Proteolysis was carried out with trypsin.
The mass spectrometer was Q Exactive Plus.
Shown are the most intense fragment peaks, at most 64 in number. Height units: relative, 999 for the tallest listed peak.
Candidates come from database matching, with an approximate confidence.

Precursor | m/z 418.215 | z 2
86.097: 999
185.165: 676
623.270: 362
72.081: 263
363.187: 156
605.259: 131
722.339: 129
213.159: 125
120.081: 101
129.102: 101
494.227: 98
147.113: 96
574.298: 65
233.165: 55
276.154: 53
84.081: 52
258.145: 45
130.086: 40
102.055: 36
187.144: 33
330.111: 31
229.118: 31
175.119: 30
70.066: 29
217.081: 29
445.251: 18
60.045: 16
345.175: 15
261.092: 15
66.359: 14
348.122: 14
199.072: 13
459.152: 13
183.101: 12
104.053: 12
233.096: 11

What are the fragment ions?
y1 147.113
y2 276.154
y3 363.187
y4 494.227
y5 623.270
y6 722.339
b2 213.159
y1-H2O 129.102
y1-NH3 130.086
y2-H2O 258.145
y3-H2O 345.175
y5-H2O 605.259
a2 185.165
internal-SE-H2O 199.072
internal-SE 217.081
internal-VE 229.118
internal-EM-CO 233.096
internal-EM 261.092
internal-EMS-H2O 330.111
internal-EMS 348.122
Imm-S 60.045
Imm-V 72.081
Imm-K-NH3 84.081
Imm-L/I 86.097
Imm-E 102.055
Imm-M 104.053

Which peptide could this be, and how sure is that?
LVEMSEK - 0.99

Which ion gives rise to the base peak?
The ion Imm-L/I accounts for m/z 86.097: the immonium ion of leucine or isoleucine.

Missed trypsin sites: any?
No, none.

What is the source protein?
Armadillo repeat-containing X-linked protein 3 (Armcx3, Q8BHS6), residues 129 to 135 (other genes whose proteins hold it: 2).